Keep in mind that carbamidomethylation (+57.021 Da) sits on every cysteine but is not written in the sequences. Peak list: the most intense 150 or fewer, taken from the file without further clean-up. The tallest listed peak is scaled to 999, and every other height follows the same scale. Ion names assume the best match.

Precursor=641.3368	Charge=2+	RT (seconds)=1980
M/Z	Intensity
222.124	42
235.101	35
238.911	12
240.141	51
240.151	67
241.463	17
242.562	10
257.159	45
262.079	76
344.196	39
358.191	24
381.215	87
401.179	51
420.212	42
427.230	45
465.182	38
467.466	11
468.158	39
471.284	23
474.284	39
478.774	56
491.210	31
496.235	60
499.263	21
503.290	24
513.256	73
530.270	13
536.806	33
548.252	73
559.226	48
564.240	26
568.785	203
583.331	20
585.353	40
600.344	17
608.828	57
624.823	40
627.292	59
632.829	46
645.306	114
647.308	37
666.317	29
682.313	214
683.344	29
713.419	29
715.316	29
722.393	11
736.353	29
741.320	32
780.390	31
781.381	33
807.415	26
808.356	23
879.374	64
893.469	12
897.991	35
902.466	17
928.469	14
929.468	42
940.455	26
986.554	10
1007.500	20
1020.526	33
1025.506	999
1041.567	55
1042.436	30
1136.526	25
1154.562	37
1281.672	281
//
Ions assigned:
381.22: y3
496.24: y4
682.31: y5
781.38: y6
928.47: y7
1025.51: y8
513.26: y8^2
257.16: b2
600.34: b5
1007.50: y8-H2O
1136.53: y9-NH3
583.33: b5-NH3
632.83: p-NH3^2
344.20: internal PFV
401.18: internal VWD
530.27: internal PFVW
564.24: internal VWDY
808.36: internal PFVWDY
Proposed sequence: KQPFVWDYAK (confidence 99%)
Modified residues: none
Calculated monoisotopic mass: 1280.6554 Da
Mass error: +2.9 ppm
Explained intensity: 44%
Bonds covered: 6 of 9
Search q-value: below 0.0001
Source protein: Alkaline phosphatase (CCNA_02545, A0A0H3CCE1)
Protein positions: 205-214
Measured neutral mass: 1280.659 Da
Order taken from the database: K1-Q2, Y8-K10

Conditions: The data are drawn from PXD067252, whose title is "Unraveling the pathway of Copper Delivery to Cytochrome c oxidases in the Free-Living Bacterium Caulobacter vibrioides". The sample was sourced from Caulobacter vibrioides NA1000. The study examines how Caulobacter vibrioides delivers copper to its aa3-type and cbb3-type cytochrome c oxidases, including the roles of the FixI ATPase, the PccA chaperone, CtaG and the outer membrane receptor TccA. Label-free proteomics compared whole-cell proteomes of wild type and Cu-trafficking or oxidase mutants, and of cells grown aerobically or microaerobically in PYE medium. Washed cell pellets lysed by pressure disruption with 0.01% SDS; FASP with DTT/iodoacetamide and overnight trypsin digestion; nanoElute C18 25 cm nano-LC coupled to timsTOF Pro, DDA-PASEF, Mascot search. Sample details: strain: NA1000; material: whole cells. Proteins were cut into peptides with trypsin. The instrument was timsTOF Pro.